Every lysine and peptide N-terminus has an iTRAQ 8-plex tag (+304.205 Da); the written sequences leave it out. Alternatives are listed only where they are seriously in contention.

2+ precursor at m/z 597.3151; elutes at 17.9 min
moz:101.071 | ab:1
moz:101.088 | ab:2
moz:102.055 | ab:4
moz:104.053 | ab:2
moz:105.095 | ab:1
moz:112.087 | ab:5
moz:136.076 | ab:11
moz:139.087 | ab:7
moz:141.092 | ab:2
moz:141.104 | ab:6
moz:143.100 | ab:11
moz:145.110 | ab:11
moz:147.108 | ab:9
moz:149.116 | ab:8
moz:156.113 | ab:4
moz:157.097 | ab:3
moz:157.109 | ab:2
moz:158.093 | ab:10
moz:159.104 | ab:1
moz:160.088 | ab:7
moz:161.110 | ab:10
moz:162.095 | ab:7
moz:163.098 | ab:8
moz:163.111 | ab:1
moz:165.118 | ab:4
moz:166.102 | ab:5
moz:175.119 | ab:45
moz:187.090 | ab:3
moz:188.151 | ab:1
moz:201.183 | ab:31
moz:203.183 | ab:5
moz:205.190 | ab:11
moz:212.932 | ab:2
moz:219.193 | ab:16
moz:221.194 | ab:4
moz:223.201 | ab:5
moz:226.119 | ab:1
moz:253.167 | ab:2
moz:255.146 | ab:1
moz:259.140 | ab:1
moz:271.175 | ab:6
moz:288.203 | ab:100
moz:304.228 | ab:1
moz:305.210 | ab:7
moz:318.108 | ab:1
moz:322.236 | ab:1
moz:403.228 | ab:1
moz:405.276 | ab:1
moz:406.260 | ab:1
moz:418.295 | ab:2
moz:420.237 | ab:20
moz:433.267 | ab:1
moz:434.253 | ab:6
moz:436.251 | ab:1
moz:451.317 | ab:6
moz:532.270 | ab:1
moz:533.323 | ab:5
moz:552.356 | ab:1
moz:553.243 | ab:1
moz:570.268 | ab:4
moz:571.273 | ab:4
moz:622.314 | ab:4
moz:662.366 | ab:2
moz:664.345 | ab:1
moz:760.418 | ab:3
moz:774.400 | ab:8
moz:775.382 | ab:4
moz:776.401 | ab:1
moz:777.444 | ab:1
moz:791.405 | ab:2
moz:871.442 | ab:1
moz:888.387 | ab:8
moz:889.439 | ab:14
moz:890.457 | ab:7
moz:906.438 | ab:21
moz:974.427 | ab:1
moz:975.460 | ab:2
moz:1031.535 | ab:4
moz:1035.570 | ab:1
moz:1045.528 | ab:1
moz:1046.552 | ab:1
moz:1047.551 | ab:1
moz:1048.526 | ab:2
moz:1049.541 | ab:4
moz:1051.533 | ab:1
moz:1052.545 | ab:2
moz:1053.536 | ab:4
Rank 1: DLEEDIR, 0.90
Modified residues: only the fixed ones
Formula: C43[13C]7H84N13[15N]O19
Theoretical neutral mass: 1192.6242 Da
Mass error: -7.2 ppm
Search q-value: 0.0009
Source protein: Annexin (A0A3Q1FNU8)
Location: 155-161
Taxon: Acanthochromis polyacanthus
Observed mass: 1192.616 Da
Peak annotations: {"102.055": "imm(E)", "112.087": "imm(R-17)", "157.109": "y1-18", "158.093": "y1-17", "175.119": "y1", "271.175": "y2-17", "288.203": "y2", "305.210": "cleaved tag", "403.228": "y3", "420.237": "b1", "532.270": "y4", "533.323": "b2", "662.366": "b3", "774.400": "y6", "791.405": "b4", "906.438": "b5"}

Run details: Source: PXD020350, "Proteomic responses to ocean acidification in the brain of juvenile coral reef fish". Sample source (organism): Acanthochromis polyacanthus. The sample: material: whole brain; time: juvenile, 5 weeks old; extract: protein, tryptic peptides, SCX fractionated; mixed channels: control and elevated CO2 (short-term, long-term, inter-generational) for sensitive and tolerant parental phenotypes. Proteolysis was carried out with trypsin. Instrument for these spectra: Q Exactive HF.